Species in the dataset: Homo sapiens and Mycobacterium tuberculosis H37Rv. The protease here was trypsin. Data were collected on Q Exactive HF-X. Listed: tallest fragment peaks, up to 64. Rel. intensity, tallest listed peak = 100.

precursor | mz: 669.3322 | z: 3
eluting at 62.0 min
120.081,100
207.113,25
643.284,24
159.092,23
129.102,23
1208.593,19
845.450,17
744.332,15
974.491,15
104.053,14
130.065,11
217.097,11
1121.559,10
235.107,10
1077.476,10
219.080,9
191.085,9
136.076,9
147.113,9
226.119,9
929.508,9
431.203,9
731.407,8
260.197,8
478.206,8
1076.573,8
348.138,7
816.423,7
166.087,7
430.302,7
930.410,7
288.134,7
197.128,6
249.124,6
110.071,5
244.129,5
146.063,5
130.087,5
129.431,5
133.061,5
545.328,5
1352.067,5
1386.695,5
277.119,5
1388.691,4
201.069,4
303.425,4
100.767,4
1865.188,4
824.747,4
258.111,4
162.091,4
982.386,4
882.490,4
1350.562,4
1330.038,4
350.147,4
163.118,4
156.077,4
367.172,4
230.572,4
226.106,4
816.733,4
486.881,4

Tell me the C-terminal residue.
The residue is phenylalanine (F).

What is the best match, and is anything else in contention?
FSAADKPVIFWTPDHGAF (0.99)

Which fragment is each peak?
| m/z | ion |
|---|---|
| 110.071 | imm H |
| 120.081 | imm F |
| 159.092 | imm W |
| 166.087 | y1 |
| 197.128 | PV internal |
| 207.113 | a2 |
| 217.097 | b2-H2O |
| 235.107 | b2 |
| 244.129 | DK internal |
| 288.134 | b3-H2O |
| 350.147 | PDH internal |
| 431.203 | y4 |
| 478.206 | PDHGA internal |
| 643.284 | y6 |
| 744.332 | y7 |
| 816.423 | b8 |
| 929.508 | b9 |
| 930.410 | y8 |
| 1076.573 | b10 |
| 1077.476 | y9 |
| 1386.695 | y12 |

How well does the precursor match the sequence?
Compared with the calculated m/z (669.3317), the error amounts to +0.7 ppm.

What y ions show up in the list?
y1, y4, y6, y7, y8, y9 and y12.

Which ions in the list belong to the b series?
b2, b8, b9 and b10.